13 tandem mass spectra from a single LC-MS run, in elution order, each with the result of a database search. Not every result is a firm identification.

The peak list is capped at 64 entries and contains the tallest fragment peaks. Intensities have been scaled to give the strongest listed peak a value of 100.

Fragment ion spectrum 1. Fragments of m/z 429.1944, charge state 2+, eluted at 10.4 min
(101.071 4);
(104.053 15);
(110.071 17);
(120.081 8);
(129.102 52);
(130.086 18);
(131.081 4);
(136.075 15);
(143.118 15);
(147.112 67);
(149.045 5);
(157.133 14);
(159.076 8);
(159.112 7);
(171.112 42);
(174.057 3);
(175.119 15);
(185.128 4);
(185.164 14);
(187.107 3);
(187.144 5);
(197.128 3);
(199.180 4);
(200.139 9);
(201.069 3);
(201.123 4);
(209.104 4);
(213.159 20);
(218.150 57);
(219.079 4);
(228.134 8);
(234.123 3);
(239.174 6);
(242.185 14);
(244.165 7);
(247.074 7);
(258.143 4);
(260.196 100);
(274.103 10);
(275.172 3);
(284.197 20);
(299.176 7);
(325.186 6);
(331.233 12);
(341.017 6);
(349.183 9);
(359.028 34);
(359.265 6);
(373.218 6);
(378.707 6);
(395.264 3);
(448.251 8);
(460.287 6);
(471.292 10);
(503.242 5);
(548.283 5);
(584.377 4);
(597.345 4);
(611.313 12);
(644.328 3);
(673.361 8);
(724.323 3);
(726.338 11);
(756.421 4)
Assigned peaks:
104.053 M immonium
136.075 Y immonium
175.119 y1
219.079 a2
247.074 b2
349.183 y3
448.251 y4
611.313 y5
726.338 y6
Best hit: MDYVSSR (confidence 90%)

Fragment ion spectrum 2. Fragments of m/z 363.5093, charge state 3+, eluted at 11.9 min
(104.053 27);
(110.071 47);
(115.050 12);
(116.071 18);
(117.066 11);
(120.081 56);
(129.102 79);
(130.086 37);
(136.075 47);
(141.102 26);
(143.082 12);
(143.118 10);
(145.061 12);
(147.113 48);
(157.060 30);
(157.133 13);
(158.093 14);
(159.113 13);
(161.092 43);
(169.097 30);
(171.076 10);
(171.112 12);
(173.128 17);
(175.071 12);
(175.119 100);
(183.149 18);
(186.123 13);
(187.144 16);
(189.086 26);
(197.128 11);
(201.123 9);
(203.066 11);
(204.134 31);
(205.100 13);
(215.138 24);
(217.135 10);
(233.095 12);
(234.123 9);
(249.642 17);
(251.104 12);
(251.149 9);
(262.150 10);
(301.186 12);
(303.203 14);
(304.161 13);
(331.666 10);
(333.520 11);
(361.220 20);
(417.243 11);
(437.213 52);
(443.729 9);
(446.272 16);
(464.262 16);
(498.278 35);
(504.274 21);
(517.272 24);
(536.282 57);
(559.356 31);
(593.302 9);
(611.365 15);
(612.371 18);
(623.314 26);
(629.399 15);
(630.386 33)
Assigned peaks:
104.053 M immonium
110.071 H immonium
158.093 y1-NH3
175.071 a2
175.119 y1
203.066 b2
249.642 y4++
262.150 y2
361.220 y3
443.729 y8++
498.278 y4
611.365 y5
Best hit: SDGSMIHVSR (confidence 99%)

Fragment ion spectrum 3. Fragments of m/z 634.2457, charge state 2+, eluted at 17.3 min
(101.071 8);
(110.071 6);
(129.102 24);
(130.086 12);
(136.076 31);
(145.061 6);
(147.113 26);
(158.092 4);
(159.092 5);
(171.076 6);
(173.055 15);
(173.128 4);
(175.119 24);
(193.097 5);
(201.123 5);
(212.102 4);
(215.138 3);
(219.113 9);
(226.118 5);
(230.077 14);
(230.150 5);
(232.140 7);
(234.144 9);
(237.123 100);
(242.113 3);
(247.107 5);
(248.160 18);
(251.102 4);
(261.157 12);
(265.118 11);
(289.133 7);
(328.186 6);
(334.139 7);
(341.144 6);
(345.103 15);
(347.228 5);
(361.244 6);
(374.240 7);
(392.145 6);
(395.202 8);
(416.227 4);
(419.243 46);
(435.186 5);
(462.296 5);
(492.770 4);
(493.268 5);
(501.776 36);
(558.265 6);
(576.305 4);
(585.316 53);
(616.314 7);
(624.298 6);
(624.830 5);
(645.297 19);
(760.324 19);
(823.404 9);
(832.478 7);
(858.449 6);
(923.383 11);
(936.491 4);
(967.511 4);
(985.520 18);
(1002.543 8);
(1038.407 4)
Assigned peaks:
136.076 Y immonium
145.061 a2
158.092 y1-NH3
173.055 b2
175.119 y1
230.077 b3
232.140 y2
345.103 b4
395.202 y3
558.265 y4
645.297 y5
760.324 y6
923.383 y7
1038.407 y8
Best hit: DGGDYDSYYGR (confidence 99%)

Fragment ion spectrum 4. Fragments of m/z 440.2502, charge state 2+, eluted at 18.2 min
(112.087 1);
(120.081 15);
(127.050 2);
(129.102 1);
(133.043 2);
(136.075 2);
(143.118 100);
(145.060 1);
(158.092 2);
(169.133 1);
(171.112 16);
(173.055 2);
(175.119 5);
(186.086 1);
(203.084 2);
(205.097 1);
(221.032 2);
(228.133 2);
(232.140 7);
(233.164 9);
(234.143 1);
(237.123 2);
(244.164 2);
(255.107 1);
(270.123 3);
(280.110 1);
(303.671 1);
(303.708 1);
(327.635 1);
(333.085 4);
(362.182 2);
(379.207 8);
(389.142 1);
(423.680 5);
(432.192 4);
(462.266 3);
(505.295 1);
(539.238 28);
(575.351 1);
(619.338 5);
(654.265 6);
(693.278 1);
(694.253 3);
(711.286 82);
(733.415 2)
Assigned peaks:
120.081 F immonium
129.102 y1-H2O
233.164 a2
234.143 y2
505.295 y5
619.338 y6
Best hit: FINASLSK (confidence 90%)
Another precursor seems to contribute: GIGDC[+57.0215]FGR (2+, m/z 441.20): b2 171.112, y1 175.119, b3 228.133, y2 232.140, y3 379.207, y4 539.238, y5 654.265, y6 711.286

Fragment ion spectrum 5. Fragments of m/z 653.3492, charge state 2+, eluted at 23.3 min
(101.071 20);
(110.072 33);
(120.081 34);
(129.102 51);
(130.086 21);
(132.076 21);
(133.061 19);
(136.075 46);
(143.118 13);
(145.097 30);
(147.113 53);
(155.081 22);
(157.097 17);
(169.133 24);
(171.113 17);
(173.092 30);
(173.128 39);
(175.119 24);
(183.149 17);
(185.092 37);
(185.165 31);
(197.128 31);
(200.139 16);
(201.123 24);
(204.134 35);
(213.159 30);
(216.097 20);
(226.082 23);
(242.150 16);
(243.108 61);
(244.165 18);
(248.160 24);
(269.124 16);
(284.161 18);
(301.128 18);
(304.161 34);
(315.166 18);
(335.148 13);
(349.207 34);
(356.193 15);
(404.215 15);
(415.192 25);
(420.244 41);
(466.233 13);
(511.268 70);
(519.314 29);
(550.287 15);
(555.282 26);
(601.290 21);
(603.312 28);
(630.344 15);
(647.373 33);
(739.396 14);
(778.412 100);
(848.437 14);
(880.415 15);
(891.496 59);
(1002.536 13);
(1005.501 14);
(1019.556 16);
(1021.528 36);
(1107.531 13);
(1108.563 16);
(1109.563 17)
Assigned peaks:
101.071 Q immonium
129.102 y1-H2O
130.086 y1-NH3
145.097 a2
147.113 y1
155.081 b2-H2O
173.092 b2
248.160 y2
269.124 b3-H2O
349.207 y3
356.193 int NQL
415.192 b4
420.244 y4
519.314 y5
630.344 y6-NH3
647.373 y6
778.412 y7
891.496 y8
1002.536 y9-NH3
1019.556 y9
Best hit: ATNQLMQVATTK (confidence 90%)

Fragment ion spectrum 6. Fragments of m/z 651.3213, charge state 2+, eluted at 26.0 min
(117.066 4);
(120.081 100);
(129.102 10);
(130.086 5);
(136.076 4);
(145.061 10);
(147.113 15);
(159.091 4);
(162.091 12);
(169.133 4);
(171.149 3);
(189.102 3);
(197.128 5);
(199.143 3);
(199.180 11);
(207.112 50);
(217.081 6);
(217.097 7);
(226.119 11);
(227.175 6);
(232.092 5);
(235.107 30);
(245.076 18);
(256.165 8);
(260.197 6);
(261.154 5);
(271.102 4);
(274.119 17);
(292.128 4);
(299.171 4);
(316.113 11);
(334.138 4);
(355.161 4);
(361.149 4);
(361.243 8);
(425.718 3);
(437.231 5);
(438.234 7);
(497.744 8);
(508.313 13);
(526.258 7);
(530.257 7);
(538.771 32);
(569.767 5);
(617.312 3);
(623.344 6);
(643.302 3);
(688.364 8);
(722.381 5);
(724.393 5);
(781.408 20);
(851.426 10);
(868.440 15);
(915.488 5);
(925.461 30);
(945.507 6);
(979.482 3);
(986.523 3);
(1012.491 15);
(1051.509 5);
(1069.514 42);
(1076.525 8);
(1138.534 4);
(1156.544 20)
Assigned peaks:
129.102 y1-H2O
130.086 y1-NH3
147.113 y1
217.081 a2
245.076 b2
261.154 y2
316.113 b3
688.364 y6
915.488 y8
986.523 y9
Best hit: DEAANLADQLNK (confidence 90%)

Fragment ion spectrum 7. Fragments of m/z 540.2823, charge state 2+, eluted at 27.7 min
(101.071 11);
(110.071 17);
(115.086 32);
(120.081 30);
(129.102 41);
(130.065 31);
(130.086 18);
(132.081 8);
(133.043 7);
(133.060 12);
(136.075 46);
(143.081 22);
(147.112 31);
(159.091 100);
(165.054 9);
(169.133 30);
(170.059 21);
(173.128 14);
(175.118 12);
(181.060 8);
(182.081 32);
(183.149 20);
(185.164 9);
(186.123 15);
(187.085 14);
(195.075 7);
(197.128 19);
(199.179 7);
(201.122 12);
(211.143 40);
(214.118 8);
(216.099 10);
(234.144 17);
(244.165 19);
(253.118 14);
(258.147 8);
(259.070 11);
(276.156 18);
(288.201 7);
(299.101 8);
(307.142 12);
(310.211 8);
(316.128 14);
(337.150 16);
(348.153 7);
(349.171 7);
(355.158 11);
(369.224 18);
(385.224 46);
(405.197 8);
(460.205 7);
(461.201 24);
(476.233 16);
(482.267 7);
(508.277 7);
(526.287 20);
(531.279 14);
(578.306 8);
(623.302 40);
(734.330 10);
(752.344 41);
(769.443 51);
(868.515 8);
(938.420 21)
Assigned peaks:
101.071 a1
129.102 y1-H2O
130.086 y1-NH3
133.043 C(cam) immonium
147.112 y1
259.070 b2-NH3
307.142 y2
531.279 parent-H2O++
578.306 y5
Best hit: QM[+15.9949]ILSALC[+57.0215]K (confidence 60%); another sequence or form (confidence 40%)
Another precursor seems to contribute: AAWEFAEEK (2+, m/z 540.75): b2 143.081, y2 276.156, y3 405.197, y4 476.233, y5 623.302, y6 752.344, y7 938.420

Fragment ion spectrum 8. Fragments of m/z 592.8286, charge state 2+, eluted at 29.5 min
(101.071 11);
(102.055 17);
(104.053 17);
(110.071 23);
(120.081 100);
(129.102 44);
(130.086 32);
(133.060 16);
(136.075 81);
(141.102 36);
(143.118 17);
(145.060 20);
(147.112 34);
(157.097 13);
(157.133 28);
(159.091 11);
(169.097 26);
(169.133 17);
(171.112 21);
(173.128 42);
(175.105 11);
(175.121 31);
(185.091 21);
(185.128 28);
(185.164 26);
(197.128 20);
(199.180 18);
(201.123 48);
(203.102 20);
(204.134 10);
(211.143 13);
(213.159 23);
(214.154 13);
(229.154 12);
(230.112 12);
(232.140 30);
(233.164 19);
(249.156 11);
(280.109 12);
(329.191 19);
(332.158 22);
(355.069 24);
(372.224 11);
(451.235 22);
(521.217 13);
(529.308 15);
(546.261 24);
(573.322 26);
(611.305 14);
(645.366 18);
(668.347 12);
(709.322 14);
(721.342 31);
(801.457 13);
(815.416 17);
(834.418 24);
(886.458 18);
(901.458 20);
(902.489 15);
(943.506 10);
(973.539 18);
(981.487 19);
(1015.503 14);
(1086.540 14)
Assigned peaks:
102.055 E immonium
129.102 y1-H2O
130.086 y1-NH3
143.118 a2
147.112 y1
171.112 b2
451.235 y9++
901.458 y9
Best hit: GLIPSGPSEISK (confidence 90%)

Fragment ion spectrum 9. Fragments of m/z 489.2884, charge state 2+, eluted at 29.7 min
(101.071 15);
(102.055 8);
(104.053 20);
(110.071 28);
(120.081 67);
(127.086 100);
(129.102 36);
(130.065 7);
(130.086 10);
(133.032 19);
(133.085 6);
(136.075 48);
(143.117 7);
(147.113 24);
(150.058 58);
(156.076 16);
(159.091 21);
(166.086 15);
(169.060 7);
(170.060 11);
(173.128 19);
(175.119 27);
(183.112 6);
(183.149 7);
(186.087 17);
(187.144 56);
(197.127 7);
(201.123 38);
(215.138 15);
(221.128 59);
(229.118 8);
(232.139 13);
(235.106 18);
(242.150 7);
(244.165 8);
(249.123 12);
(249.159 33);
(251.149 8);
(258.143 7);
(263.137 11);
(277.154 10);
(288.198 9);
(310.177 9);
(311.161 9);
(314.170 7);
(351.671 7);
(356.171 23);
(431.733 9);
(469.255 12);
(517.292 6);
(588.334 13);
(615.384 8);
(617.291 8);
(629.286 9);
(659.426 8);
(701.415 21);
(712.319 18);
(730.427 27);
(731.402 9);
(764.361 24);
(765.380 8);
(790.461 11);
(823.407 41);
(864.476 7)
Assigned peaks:
101.071 Q immonium
102.055 E immonium
129.102 y1-H2O
130.086 y1-NH3
136.075 Y immonium
147.113 y1
249.159 a2
258.143 y2-NH3
277.154 b2
517.292 y4
588.334 y5
701.415 y6
864.476 y7
Best hit: LYIAELQK (confidence 90%)

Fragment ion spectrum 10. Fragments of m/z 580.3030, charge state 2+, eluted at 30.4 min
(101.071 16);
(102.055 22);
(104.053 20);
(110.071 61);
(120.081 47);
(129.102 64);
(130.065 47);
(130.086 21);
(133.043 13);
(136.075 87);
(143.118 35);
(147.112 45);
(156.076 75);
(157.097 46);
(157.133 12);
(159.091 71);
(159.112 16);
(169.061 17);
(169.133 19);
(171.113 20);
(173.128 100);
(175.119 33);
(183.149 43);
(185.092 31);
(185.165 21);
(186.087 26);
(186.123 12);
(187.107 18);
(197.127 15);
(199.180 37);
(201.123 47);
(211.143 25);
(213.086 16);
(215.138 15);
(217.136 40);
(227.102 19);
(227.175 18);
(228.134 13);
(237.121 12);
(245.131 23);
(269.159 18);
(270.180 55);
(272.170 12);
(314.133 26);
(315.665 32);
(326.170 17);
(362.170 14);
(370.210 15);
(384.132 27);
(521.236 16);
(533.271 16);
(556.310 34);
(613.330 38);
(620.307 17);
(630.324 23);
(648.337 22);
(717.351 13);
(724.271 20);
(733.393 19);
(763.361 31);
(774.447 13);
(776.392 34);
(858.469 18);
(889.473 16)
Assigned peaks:
102.055 E immonium
104.053 M immonium
129.102 y1-H2O
130.086 y1-NH3
147.112 y1
157.097 a2
185.092 b2
314.133 b3
521.236 y4
620.307 y5
733.393 y6
Best hit: SPELLVMNEK (confidence 90%)

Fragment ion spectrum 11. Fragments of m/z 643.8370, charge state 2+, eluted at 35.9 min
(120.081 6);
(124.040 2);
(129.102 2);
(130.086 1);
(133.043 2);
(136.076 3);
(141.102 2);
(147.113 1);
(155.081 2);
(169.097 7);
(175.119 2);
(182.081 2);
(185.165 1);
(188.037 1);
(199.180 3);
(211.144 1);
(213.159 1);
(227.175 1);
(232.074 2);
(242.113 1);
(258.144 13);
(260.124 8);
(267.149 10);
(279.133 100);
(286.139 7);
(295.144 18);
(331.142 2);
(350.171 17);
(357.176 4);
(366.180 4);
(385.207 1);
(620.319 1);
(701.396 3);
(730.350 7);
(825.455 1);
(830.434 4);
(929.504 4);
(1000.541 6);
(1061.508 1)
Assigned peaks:
129.102 y1-H2O
130.086 y1-NH3
133.043 C(cam) immonium
147.113 y1
199.180 a2
227.175 b2
258.144 y2-H2O
730.350 y6
Best hit: LLC[+57.0215]AVPGWNEK (confidence 90%)

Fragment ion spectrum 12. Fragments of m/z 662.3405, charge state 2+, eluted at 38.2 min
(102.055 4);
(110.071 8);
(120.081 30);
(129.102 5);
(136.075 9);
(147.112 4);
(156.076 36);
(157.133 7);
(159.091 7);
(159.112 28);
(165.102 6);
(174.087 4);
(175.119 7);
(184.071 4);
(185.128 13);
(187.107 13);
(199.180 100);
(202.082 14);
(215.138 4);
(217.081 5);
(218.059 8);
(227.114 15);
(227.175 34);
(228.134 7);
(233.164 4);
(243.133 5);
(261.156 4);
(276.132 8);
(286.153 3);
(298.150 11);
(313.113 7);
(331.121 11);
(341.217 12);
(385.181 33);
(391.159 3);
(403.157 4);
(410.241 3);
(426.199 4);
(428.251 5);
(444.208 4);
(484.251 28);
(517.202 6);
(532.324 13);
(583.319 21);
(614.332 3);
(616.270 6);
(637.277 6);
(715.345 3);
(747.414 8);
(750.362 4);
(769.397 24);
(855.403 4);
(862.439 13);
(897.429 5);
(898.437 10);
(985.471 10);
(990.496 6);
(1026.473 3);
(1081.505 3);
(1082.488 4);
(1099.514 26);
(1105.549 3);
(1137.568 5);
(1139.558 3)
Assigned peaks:
102.055 E immonium
120.081 F immonium
129.102 y1-H2O
147.112 y1
157.133 a2
185.128 b2
261.156 y2
637.277 y6
750.362 y7
897.429 y8
1026.473 y9
1139.558 y10
Best hit: IALEFISSSDNK (confidence 90%)

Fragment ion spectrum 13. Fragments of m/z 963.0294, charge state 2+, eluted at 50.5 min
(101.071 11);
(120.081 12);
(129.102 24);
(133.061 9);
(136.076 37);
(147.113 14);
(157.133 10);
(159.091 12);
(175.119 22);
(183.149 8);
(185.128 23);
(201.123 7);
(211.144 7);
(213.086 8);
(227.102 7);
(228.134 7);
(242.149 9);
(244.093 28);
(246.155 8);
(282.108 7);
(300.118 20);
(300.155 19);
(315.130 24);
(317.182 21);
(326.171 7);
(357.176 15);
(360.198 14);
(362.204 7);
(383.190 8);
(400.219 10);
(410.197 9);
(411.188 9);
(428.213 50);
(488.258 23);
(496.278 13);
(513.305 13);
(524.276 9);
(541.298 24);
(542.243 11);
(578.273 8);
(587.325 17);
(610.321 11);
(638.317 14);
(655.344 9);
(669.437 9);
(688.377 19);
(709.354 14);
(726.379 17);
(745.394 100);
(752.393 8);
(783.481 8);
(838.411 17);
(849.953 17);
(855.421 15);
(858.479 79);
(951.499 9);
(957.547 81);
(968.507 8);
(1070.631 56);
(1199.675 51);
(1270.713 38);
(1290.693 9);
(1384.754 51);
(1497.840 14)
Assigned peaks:
101.071 Q immonium
157.133 a2
175.119 y1
185.128 b2
201.123 int TV
228.134 int LN
242.149 int QL
244.093 int DQ
246.155 y2
300.155 b3
315.130 int ADQ
357.176 int DQL
360.198 y3
400.219 a4
411.188 b4-NH3
428.213 b4
488.258 y4
513.305 a5
524.276 b5-NH3
541.298 b5
587.325 y5
638.317 b6-NH3
655.344 b6
688.377 y6
709.354 b7-NH3
726.379 b7
745.394 y7
855.421 b8
858.479 y8
957.547 y9
968.507 b9
1070.631 y10
1199.675 y11
1270.713 y12
1384.754 y13
1497.840 y14
Best hit: LADQLNAEIVLGTVQNAR (confidence 99%)

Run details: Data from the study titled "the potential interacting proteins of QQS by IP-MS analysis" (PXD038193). Sample: Arabidopsis thaliana. The sample: material: anthers; time: flower stage 12-15; genotype: QQS overexpression (35S:QQS-Flag); extract: anti-FLAG immunoprecipitation. Protease: trypsin. How were the spectra acquired? On LTQ, using HCD.